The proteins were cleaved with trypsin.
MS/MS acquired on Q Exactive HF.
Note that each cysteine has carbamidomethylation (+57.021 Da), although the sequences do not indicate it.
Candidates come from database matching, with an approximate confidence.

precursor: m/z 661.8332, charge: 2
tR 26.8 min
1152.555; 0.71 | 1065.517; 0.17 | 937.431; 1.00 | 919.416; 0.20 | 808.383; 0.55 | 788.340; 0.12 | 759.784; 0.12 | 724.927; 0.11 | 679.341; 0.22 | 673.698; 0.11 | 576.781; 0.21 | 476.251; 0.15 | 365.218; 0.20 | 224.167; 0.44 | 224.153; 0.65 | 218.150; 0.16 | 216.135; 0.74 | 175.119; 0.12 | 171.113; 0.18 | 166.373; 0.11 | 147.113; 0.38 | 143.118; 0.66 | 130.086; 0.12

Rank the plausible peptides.
AVSKEEGEQFAK (secure, 99%)

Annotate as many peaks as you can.
m/z 147.11: y1
m/z 218.15: y2
m/z 365.22: y3
m/z 679.34: y6
m/z 808.38: y7
m/z 937.43: y8
m/z 1065.52: y9
m/z 1152.56: y10
m/z 576.78: y10²⁺
m/z 171.11: b2
m/z 130.09: y1-NH3
m/z 476.25: y4-NH3
m/z 919.42: y8-H2O
m/z 143.12: a2
m/z 216.14: SK internal

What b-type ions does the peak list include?
b2.

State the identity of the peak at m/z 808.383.
The peak at m/z 808.383 is assigned to y7, which represents the last 7 residues (EGEQFAK), charge 1+.

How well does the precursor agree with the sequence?
Referenced to the computed m/z of 661.8330, the error is +0.3 ppm.